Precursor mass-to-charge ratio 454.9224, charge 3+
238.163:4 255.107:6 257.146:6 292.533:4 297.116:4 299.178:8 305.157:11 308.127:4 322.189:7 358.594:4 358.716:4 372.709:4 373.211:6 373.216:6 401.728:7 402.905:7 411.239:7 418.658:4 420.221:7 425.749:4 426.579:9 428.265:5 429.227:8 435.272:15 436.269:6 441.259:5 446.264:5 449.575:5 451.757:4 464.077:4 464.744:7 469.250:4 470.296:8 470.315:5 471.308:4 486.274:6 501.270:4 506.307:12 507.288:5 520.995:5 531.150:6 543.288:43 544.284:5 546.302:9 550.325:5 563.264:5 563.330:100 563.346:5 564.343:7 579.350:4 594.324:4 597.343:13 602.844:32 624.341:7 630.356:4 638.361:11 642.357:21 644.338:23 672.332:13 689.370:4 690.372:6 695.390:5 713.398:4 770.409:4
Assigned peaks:
  322.189 y2
  435.272 y3
  506.307 y4
  563.330 y5
  546.302 y9++
  602.844 y10++
  638.361 y11++
  428.265 b4
  543.288 b5
  672.332 b6
  429.227 b8++
  464.744 b9++
  305.157 y2-NH3
  401.728 y7-H2O++
  594.324 y10-NH3++
  411.239 b4-NH3
  420.221 b8-H2O++
  644.338 a6
Suggested sequence: SALRDEKGALFR (prob. 0.99)
Precursor error: +2.8 ppm | Bonds covered: 10 of 11 | Protein match: Acyl-coenzyme A thioesterase 2, mitochondrial (Acot2, Q9QYR9) | Taxon: Mus musculus | Neutral mass: 1361.745 Da | Order not shown by the fragments: F11-R12

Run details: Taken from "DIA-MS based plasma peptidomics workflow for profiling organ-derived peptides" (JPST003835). The sample was taken from Mus musculus. The sample: material: kidney; extract: endogenous peptide extract. Note that the peptides were measured with no protease digestion. The mass spectrometer was timsTOF HT.